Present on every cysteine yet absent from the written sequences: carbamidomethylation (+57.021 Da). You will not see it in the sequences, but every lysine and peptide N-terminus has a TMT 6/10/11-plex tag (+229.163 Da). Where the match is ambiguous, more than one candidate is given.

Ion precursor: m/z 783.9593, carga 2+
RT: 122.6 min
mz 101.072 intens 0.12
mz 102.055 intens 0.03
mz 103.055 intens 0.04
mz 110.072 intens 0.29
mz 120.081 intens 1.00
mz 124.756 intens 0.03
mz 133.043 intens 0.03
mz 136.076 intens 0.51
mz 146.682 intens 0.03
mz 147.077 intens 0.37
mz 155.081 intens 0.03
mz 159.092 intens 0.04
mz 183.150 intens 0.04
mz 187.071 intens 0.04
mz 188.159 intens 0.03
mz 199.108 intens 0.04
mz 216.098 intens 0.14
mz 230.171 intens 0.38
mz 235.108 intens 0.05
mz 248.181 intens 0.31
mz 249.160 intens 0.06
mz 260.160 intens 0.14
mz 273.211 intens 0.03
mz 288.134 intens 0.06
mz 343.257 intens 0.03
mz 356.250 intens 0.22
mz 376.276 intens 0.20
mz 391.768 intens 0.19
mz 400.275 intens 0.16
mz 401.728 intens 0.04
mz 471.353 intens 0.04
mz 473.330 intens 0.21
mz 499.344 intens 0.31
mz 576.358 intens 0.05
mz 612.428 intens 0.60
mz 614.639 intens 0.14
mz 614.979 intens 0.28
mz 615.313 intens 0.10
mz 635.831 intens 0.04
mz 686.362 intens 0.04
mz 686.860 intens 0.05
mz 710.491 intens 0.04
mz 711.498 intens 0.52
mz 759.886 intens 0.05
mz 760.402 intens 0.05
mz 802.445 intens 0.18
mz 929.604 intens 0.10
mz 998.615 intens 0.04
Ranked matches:
* GLVLVAFSQYLQ | 99%
Mods: only the fixed ones
Molecular formula: C72[13C]4H120N15[15N]O19
Calculated mass: 1565.9020 Da
Share of listed intensity explained: 59%
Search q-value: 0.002
Taxon: Felis catus
Observed mass: 1565.904 Da
Termini: one end was not made by the enzyme
Stretches of unproven order: G1-L2, A6-F7, S8-Y10
Assignments: 147.077 (y(1)) | 260.160 (y(2)) | 400.275 (b(2)) | 499.344 (b(3)) | 612.428 (b(4)) | 711.498 (b(5)) | 929.604 (b(7)) | 998.615 (b(8)-H2O) | 471.353 (a(3)) | 216.098 (int SQ) | 235.108 (int FS) | 101.072 (imm(Q)) | 120.081 (imm(F)) | 136.076 (imm(Y)) | 230.171 (tag ion)

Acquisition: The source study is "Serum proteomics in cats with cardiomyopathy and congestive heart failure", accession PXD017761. Organism(s): Felis catus. Recorded for this sample: material: serum. Enzyme: trypsin. Run on Q Exactive.